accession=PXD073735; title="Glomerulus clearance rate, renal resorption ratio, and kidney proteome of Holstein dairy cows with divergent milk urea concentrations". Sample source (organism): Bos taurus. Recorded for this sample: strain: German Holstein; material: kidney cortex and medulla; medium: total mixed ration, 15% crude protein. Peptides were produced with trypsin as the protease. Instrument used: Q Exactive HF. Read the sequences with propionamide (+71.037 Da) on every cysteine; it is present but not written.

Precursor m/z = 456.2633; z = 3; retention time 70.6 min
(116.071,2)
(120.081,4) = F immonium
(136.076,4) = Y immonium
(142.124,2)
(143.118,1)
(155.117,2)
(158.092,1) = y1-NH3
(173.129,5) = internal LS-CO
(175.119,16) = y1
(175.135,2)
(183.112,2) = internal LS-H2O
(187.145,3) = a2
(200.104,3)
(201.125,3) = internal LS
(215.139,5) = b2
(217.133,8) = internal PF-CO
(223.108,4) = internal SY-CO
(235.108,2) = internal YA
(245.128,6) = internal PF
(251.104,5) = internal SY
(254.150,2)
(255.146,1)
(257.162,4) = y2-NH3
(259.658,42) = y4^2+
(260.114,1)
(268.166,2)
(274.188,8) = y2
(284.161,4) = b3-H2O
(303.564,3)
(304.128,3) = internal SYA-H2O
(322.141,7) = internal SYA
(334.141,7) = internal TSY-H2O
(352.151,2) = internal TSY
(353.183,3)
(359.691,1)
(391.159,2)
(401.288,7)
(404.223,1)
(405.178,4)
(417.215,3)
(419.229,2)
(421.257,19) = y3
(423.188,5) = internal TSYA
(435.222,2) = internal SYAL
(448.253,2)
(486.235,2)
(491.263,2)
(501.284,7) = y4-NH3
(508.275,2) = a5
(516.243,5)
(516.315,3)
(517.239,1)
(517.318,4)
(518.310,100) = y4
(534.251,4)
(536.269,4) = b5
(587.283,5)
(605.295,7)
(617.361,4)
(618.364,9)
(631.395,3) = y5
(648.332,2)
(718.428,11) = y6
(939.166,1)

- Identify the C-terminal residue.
  Arginine, written R.

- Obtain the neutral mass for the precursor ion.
  That works out to 1365.768 Da: (m/z − 1.00728) × 3.

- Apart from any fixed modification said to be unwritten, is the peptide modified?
  No, nothing to report.

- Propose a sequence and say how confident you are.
  LTSYALSIPFVR
Probability: 0.99
Also possible: none

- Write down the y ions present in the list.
  y1, y2, y3, y4, y5 and y6.

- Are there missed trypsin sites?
  Zero missed sites.